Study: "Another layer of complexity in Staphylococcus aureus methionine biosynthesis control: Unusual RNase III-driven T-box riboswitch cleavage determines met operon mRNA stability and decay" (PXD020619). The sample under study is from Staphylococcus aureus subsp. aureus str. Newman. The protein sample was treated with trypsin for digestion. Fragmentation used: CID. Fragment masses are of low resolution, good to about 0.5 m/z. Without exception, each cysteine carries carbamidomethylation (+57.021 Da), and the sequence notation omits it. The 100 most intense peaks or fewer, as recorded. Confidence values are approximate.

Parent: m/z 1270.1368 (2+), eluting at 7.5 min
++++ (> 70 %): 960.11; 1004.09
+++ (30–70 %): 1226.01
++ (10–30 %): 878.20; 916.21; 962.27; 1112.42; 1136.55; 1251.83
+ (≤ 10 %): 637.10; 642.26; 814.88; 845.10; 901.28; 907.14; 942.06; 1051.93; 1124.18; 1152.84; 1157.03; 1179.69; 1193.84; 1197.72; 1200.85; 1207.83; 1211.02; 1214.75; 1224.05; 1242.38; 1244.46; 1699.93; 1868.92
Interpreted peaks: no assignments
Proposed peptide: no peptide assigned